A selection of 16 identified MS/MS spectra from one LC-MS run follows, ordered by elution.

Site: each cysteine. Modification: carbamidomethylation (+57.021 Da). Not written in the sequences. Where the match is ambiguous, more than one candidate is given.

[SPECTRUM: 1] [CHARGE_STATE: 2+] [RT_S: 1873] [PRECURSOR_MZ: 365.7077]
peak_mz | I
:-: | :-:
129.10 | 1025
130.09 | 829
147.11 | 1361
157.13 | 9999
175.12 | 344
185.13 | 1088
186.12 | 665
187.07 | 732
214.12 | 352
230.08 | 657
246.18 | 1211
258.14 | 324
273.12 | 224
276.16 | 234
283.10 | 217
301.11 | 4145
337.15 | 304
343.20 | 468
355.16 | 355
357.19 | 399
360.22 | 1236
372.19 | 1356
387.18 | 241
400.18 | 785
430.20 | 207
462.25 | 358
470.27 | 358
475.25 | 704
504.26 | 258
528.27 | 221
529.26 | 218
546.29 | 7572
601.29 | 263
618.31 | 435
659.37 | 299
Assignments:
- 147.11: y1 +K
- 246.18: y2 +V
- 360.22: y3 +N
- 475.25: y4 +D
- 546.29: y5 +A
- 659.37: y6 +I
- 185.13: b2 +AI
- 129.10: y1-H2O
- 130.09: y1-NH3
- 343.20: y3-NH3
- 528.27: y5-H2O
- 529.26: y5-NH3
- 157.13: a2
- 186.12: int(NV-CO)
- 187.07: int(AD)
- 214.12: int(NV)
- 230.08: int(DN)
- 301.11: int(ADN)
- 400.18: int(ADNV)
Plausible peptides:
* AIADNVK (very high)
Elemental formula: C31H55N9O11
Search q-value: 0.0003
Observed mass: 729.401 Da

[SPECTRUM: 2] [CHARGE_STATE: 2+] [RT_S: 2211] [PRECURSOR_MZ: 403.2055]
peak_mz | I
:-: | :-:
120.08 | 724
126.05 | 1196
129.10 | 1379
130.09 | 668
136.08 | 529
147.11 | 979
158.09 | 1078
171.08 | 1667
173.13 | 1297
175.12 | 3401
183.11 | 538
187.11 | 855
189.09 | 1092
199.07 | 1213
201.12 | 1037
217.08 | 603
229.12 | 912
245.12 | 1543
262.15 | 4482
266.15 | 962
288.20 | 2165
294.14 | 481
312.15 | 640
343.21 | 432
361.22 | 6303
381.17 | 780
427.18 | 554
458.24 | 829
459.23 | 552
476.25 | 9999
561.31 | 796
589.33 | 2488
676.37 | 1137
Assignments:
- 175.12: y1 +R
- 262.15: y2 +S
- 361.22: y3 +V
- 476.25: y4 +D
- 589.33: y5 +L
- 676.37: y6 +S
- 217.08: b2 +ES
- 158.09: y1-NH3
- 245.12: y2-NH3
- 343.21: y3-H2O
- 458.24: y4-H2O
- 459.23: y4-NH3
- 199.07: b2-H2O
- 312.15: b3-H2O
- 427.18: b4-H2O
- 189.09: a2
- 173.13: int(SL-CO)
- 183.11: int(SL-H2O)
- 187.11: int(VS)
- 201.12: int(SL)
- 229.12: int(LD)
Plausible peptides:
* ESLDVSR (very high)
Elemental formula: C32H56N10O14
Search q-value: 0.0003
Observed mass: 804.396 Da

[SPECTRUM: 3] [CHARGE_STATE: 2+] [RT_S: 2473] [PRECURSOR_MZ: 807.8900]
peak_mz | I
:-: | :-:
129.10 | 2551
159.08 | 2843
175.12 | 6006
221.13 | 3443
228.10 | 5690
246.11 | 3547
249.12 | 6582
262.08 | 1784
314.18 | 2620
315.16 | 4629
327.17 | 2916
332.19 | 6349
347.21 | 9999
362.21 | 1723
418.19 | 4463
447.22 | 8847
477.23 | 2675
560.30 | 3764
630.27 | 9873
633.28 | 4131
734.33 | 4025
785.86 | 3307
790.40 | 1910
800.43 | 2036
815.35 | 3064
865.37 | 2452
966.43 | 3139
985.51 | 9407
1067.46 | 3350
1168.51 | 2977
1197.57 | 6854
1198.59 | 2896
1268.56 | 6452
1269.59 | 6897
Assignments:
- 175.12: y1 +R
- 347.21: y3 +TA
- 800.43: y7
- 985.51: y10 +GGA
- 1197.57: y12 +PD
- 262.08: b2 +TC
- 418.19: b3 +R
- 630.27: b5 +PD
- 815.35: b8 +GGA
- 1268.56: b12
Plausible peptides:
* TCRPDGGAPQLDTAR (high)
Elemental formula: C64H107N23O24S
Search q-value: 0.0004
Observed mass: 1613.765 Da
Apparently also in the isolation window: SASVTTTTMTGGGGEEK (2+, m/z 807.37): b2 159.08, b3 246.11, y7 633.28, y8 734.33, y9 865.37, y12 1168.51

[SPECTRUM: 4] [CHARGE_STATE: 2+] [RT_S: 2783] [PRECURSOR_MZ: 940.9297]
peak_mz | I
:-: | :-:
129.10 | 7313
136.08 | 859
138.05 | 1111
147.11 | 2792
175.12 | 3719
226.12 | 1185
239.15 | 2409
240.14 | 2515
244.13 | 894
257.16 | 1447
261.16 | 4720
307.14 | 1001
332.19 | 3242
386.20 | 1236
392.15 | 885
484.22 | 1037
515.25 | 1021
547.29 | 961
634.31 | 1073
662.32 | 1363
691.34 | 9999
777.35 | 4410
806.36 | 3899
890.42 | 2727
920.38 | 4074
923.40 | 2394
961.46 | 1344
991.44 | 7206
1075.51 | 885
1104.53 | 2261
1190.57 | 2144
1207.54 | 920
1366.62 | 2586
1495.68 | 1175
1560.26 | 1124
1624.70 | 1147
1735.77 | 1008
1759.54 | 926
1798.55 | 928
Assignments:
- 147.11: y1 +K
- 1366.62: y11
- 1495.68: y12 +E
- 1624.70: y13 +E
- 257.16: b2 +KQ
- 386.20: b3 +E
- 515.25: b4 +E
- 129.10: y1-H2O
- 1735.77: y14-NH3
- 239.15: b2-H2O
- 240.14: b2-NH3
Plausible peptides:
* KQEEEETM[Oxidation]QQATWVK (high)
Elemental formula: C79H125N21O30S
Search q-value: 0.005
Observed mass: 1879.845 Da

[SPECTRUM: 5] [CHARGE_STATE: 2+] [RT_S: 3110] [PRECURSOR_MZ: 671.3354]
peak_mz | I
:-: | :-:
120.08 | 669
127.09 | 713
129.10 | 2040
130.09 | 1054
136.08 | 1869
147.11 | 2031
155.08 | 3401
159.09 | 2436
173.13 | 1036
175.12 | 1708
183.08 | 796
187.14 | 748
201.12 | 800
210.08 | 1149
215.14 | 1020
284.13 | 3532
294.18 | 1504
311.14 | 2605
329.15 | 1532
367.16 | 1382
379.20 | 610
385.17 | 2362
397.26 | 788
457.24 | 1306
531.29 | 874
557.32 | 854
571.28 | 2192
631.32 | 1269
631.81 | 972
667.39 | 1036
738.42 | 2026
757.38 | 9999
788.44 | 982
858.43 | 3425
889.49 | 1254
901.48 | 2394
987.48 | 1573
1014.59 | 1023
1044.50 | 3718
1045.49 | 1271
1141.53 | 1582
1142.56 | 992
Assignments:
- 175.12: y1 +R
- 531.29: y4 +ENL
- 757.38: y6 +PE
- 379.20: y6^2+
- 858.43: y7 +T
- 987.48: y8 +E
- 1044.50: y9 +G
- 1141.53: y10 +P
- 571.28: y10^2+
- 201.12: b2 +LS
- 173.13: a2
- 284.13: int(PGE)
Plausible peptides:
* LSPGETPEENLR (very high)
Elemental formula: C56H92N16O22
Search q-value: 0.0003
Observed mass: 1340.656 Da
Apparently also in the isolation window: EAQLYAAQAHLK (2+, m/z 671.86): y1 147.11, y3 397.26, y6 667.39, y7 738.42, y8 901.48

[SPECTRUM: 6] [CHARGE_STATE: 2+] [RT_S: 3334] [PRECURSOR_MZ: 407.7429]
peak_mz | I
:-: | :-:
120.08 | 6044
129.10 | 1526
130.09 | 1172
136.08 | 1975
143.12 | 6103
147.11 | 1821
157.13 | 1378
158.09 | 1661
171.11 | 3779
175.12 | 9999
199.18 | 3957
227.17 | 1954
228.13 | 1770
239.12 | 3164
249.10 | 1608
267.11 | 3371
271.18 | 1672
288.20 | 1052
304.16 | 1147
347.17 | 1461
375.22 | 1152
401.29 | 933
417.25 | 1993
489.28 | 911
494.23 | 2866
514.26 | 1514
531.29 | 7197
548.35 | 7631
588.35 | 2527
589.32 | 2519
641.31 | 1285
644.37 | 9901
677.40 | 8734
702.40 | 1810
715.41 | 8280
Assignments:
- 175.12: y1 +R
- 304.16: y2 +E
- 417.25: y3 +L
- 531.29: y4 +N
- 644.37: y5 +L
- 715.41: y6 +A
- 171.11: b2 +VA
- 158.09: y1-NH3
- 514.26: y4-NH3
- 143.12: a2
- 228.13: int(LN)
Plausible peptides:
* VALNLER (very high)
Elemental formula: C35H63N11O11
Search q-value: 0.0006
Observed mass: 813.471 Da

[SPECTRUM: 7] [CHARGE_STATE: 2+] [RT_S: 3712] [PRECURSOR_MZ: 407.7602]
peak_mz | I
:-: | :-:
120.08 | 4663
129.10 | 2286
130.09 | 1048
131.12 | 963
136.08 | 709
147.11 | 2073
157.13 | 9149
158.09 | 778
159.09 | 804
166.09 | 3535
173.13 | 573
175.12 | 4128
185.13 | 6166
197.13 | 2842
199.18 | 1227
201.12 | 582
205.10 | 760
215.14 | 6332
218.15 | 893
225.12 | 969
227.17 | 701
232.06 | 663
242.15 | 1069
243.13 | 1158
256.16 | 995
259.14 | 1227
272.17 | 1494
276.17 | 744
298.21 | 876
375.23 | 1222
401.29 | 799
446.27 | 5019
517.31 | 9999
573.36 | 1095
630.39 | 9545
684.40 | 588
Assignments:
- 175.12: y1 +R
- 276.17: y2 +T
- 375.23: y3 +V
- 446.27: y4 +A
- 517.31: y5 +A
- 630.39: y6 +L
- 185.13: b2 +AL
- 298.21: b3 +L
- 158.09: y1-NH3
- 259.14: y2-NH3
- 157.13: a2
- 173.13: int(VT-CO)
- 199.18: int(LL-CO)
- 201.12: int(VT)
- 227.17: int(LL)
- 242.15: int(AAV)
- 256.16: int(LAA)
Plausible peptides:
* ALLAAVTR (very high)
Elemental formula: C36H67N11O10
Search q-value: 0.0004
Observed mass: 813.506 Da

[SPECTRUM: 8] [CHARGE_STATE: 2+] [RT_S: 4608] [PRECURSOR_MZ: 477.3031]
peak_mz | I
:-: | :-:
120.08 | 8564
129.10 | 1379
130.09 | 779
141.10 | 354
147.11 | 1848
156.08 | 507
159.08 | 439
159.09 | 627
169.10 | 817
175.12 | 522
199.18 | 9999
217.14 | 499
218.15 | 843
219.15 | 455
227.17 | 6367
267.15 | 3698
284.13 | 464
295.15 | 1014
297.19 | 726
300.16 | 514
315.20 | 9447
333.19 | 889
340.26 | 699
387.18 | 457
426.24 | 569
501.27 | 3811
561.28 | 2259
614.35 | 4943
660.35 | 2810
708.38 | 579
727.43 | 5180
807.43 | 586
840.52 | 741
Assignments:
- 147.11: y1 +K
- 218.15: y2 +A
- 315.20: y3 +P
- 501.27: y5 +GE
- 614.35: y6 +L
- 727.43: y7 +I
- 840.52: y8 +L
- 227.17: b2 +LL
- 340.26: b3 +I
- 129.10: y1-H2O
- 130.09: y1-NH3
- 297.19: y3-H2O
- 426.24: y4-H2O
- 199.18: a2
- 141.10: int(PA-CO)
- 169.10: int(PA)
- 300.16: int(LGE)
Plausible peptides:
* LLILGEPAK (very high)
Elemental formula: C45H80N10O12
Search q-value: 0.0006
Observed mass: 952.592 Da

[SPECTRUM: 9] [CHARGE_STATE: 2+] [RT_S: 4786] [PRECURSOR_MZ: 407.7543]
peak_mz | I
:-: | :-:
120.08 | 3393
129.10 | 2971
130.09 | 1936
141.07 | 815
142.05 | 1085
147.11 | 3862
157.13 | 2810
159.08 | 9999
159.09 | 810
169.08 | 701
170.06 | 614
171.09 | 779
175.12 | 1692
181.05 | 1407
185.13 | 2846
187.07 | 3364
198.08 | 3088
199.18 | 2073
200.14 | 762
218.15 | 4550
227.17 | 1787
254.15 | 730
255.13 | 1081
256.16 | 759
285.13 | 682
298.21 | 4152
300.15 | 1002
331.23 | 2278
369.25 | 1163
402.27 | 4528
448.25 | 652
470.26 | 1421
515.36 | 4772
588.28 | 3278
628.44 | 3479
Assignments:
- 147.11: y1 +K
- 515.36: y5
- 628.44: y6 +L
- 187.07: b2 +GE
- 300.15: b3 +L
- 470.26: b5 +VA
- 129.10: y1-H2O
- 130.09: y1-NH3
- 159.08: a2
Plausible peptides:
* GELVAVVK (high)
Elemental formula: C37H67N9O11
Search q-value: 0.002
Observed mass: 813.494 Da

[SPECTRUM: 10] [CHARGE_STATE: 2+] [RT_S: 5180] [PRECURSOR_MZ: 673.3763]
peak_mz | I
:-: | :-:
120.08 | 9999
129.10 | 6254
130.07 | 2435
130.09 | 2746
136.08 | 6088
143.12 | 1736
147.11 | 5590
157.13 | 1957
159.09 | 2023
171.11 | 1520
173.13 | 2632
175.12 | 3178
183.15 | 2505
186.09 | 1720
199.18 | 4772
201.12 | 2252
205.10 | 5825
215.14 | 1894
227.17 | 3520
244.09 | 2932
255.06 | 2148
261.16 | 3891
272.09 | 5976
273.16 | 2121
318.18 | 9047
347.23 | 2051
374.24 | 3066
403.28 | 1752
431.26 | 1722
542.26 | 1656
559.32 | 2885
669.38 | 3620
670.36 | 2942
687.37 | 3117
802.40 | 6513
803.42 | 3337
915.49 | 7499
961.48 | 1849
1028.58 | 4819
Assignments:
- 147.11: y1 +K
- 261.16: y2 +N
- 318.18: y3 +G
- 802.40: y9
- 915.49: y10 +I
- 431.26: b3 +[Acetyl]-FLK
- 1028.58: b10
- 129.10: y1-H2O
- 130.09: y1-NH3
- 403.28: a3
- 186.09: int(GAG)
- 120.08: imm. F
Plausible peptides:
* [Acetyl]-FLKIAEVGAGGNK (high)
Elemental formula: C61H100N16O18
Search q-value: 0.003
Observed mass: 1344.738 Da

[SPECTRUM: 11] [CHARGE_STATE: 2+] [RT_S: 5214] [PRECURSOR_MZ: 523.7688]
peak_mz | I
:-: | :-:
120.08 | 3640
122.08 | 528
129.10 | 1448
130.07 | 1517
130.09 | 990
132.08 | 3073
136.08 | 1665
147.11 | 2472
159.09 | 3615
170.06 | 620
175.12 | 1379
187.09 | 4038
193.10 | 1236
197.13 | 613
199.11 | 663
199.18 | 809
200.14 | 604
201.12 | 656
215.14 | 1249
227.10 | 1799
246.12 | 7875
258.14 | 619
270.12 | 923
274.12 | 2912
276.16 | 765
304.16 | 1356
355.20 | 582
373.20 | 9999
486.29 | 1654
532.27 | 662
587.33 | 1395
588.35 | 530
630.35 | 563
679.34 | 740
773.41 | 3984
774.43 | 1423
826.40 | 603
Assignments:
- 147.11: y1 +K
- 276.16: y2 +E
- 373.20: y3 +P
- 486.29: y4 +L
- 587.33: y5 +T
- 773.41: y6 +W
- 274.12: b2 +SW
- 129.10: y1-H2O
- 130.09: y1-NH3
- 258.14: y2-H2O
- 355.20: y3-H2O
- 246.12: a2
- 197.13: int(TL-H2O)
- 199.11: int(PE-CO)
- 215.14: int(TL)
- 227.10: int(PE)
- 159.09: imm. W
Plausible peptides:
* SWWTLPEK (very high)
Elemental formula: C51H71N11O13
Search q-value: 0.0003
Observed mass: 1045.523 Da

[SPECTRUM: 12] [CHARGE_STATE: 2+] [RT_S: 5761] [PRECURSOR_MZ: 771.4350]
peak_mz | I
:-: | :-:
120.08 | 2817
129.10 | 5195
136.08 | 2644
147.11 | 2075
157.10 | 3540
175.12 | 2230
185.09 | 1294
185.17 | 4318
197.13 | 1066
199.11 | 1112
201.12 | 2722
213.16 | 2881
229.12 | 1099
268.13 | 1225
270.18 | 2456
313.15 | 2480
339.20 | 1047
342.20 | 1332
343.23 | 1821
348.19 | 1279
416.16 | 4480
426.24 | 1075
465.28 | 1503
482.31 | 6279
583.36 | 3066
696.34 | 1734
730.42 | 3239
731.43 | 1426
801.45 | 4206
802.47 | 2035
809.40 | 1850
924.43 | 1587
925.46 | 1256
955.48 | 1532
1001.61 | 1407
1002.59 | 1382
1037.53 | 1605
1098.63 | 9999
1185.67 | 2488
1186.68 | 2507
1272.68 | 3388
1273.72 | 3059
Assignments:
- 175.12: y1 +R
- 482.31: y4 +PPI
- 583.36: y5 +T
- 730.42: y6 +F
- 801.45: y7 +A
- 1098.63: y10 +PSL
- 1185.67: y11 +S
- 1272.68: y12 +S
- 157.10: b2 +GV
- 270.18: b3 +L
- 465.28: y4-NH3
- 339.20: b4-H2O
- 426.24: b5-H2O
- 129.10: a2
- 185.09: int(SP)
- 185.17: int(VL-CO)
- 199.11: int(TP)
- 201.12: int(LS)
- 213.16: int(VL)
- 120.08: imm. F
- 1186.68: y11 13C
Plausible peptides:
* GVLSSPSLAFTPPIR (very high)
Elemental formula: C71H116N18O20
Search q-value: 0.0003
Observed mass: 1540.855 Da

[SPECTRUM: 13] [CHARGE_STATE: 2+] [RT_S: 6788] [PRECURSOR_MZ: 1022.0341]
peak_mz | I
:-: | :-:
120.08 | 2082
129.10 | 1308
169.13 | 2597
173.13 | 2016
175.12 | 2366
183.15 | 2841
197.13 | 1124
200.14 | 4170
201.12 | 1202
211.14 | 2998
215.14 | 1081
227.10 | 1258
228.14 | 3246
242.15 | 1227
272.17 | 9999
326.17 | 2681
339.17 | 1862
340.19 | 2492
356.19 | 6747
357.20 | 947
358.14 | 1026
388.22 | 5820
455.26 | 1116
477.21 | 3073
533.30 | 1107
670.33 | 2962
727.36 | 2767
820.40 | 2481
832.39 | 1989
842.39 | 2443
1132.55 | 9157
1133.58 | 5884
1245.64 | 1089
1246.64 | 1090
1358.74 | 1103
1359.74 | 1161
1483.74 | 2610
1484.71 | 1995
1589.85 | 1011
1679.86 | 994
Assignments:
- 533.30: y5
- 1132.55: y10
- 1245.64: y11 +L
- 1358.74: y12 +L
- 228.14: b2 +NL
- 356.19: b3 +Q
- 455.26: b4 +V
- 129.10: y1-H2O
- 339.17: b3-NH3
- 200.14: a2
- 358.14: int(PME)
- 1246.64: y11 13C
- 1359.74: y12 13C
Plausible peptides:
* NLQVTELLPMEIESGLEK (high)
Elemental formula: C89H151N21O31S
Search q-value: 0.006
Observed mass: 2042.054 Da

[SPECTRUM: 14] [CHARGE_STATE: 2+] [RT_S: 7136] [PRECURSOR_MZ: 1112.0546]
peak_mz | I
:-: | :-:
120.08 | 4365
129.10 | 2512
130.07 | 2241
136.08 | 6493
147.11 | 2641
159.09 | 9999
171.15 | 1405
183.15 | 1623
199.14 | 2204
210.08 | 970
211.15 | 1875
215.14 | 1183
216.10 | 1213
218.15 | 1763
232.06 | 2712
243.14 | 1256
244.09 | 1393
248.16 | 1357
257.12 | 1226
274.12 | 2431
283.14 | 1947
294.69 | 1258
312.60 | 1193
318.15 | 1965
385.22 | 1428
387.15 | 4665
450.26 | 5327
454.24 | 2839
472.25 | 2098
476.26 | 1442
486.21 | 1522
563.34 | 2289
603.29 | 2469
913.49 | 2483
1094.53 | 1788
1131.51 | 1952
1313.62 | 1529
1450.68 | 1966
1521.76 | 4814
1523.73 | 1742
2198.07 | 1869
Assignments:
- 147.11: y1 +K
- 248.16: y2 +T
- 450.26: y4 +TT
- 563.34: y5 +I
- 1094.53: y9
- 1450.68: y12 +ENL
- 1521.76: y13 +A
- 199.14: b2 +VV
- 385.22: b3 +W
- 472.25: b4 +S
- 603.29: b5 +M
- 129.10: y1-H2O
- 454.24: b4-H2O
- 171.15: a2
- 215.14: int(IT)
- 216.10: int(EN-CO)
- 244.09: int(EN)
- 274.12: int(CI)
- 318.15: int(SMV)
- 159.09: imm. W
Plausible peptides:
* VVWSMVAENLEECIITTTK (very high)
Elemental formula: C97H159N23O32S2
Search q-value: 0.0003
Observed mass: 2222.095 Da

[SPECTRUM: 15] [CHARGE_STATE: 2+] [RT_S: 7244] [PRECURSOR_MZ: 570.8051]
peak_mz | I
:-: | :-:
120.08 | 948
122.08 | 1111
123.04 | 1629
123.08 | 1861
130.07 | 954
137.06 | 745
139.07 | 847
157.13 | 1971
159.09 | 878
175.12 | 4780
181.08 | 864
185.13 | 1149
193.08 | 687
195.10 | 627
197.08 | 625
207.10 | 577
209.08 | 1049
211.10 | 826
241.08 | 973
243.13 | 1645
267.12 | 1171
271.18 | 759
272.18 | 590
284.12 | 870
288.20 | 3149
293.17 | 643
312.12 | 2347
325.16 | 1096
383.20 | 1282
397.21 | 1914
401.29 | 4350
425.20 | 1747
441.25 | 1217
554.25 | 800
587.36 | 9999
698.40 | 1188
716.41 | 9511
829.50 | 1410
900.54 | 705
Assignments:
- 175.12: y1 +R
- 288.20: y2 +L
- 401.29: y3 +L
- 587.36: y4 +W
- 716.41: y5 +E
- 829.50: y6 +L
- 900.54: y7 +A
- 241.08: b2 +[Gln->pyro-Glu]-QE
- 312.12: b3 +A
- 425.20: b4 +L
- 554.25: b5 +E
- 271.18: y2-NH3
- 698.40: y5-H2O
- 284.12: a3
- 157.13: int(AL-CO)
- 185.13: int(AL)
- 243.13: int(LE)
- 159.09: imm. W
Plausible peptides:
* [Gln->pyro-Glu]-QEALEWLLR (very high)
Elemental formula: C53H81N13O15
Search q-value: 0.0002
Observed mass: 1139.596 Da

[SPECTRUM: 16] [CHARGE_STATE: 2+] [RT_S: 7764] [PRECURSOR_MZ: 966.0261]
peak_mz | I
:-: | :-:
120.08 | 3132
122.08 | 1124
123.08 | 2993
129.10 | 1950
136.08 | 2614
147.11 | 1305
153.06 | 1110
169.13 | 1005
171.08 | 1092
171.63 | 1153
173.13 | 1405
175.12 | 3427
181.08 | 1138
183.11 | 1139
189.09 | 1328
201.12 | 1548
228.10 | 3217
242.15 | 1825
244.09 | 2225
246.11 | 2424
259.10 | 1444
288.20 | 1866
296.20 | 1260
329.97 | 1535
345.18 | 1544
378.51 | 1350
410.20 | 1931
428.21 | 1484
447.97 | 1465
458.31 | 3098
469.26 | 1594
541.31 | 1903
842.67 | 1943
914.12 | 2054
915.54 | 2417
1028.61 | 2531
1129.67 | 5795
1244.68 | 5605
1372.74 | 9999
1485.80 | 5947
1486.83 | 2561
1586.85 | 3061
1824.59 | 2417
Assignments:
- 175.12: y1 +R
- 288.20: y2 +L
- 458.31: y4 +GI
- 915.54: y8
- 1028.61: y9 +L
- 1129.67: y10 +T
- 1244.68: y11 +D
- 1372.74: y12 +Q
- 1485.80: y13 +I
- 1586.85: y14 +T
- 189.09: b2 +ST
- 246.11: b3 +G
- 345.18: b4 +V
- 171.08: b2-H2O
- 228.10: b3-H2O
- 428.21: b5-H2O
- 541.31: b6-H2O
- 173.13: int(VT-CO)
- 201.12: int(VT)
- 242.15: int(IQ)
- 244.09: int(QD)
Plausible peptides:
* STGVTIQDTLNTLEGILR (very high)
Elemental formula: C82H143N23O30
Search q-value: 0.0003
Observed mass: 1930.038 Da

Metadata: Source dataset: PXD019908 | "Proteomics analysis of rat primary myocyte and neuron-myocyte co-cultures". Sampled organism(s): Rattus norvegicus. Proteins were subjected to digestion with trypsin. The instrument was Q Exactive.